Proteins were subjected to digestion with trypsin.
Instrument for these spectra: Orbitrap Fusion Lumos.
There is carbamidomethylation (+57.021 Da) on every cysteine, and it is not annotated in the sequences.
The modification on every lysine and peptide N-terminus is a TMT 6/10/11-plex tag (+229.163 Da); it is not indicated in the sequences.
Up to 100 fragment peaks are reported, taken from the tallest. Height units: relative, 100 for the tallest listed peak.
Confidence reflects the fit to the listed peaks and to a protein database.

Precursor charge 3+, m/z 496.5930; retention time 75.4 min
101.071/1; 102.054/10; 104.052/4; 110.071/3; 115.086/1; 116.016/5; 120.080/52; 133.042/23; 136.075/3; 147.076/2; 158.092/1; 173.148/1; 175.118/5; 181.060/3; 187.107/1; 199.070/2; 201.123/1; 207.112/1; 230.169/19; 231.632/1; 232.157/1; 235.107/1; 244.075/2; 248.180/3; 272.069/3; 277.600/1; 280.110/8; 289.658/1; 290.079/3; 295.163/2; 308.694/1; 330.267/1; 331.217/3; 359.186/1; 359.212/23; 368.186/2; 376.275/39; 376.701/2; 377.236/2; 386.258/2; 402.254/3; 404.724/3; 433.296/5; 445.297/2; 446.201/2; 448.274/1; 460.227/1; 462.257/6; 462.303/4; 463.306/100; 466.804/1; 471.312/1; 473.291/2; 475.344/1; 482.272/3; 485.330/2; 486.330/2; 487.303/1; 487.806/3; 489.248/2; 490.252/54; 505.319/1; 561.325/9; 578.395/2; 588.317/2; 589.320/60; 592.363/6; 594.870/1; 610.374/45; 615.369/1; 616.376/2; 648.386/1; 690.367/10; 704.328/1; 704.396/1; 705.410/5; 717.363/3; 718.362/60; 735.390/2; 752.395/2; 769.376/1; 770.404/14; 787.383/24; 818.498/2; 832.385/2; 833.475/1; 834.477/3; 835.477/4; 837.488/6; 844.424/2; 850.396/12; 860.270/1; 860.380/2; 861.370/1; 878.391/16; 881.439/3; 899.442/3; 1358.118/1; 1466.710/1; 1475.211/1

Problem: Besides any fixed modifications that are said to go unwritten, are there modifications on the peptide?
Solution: Nope.

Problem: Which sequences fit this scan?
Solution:
1. EMVECFSK - near certain

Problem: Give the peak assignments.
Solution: 463.306 = y2, 589.320 = b3, 718.362 = b4, 490.252 = b2, 120.080 = imm(F), 610.374 = y3, 376.275 = y1, 133.042 = imm(C(cam)), 359.212 = b1, 230.169 = whole tag, 878.391 = b5, 770.404 = y4, 850.396 = a5, 690.367 = a4, 102.054 = imm(E), 561.325 = a3, 462.257 = a2, 592.363 = y3-H2O, 104.052 = imm(M), 331.217 = a1, 881.439 = y5-H2O, 272.069 = int EC-H2O, 899.442 = y5, 290.079 = int EC, 376.701 = y4-H2O^2, 445.297 = y2-H2O, 860.380 = b5-H2O, 752.395 = y4-H2O, 235.107 = int FS, 232.157 = y2^2, 207.112 = int FS-CO

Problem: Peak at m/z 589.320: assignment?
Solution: The annotation at m/z 589.320 is b3, which stands for the first 3 residues (EMV), charge 1+.

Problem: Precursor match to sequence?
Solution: +0.4 ppm, based on a calculated m/z of 496.5928.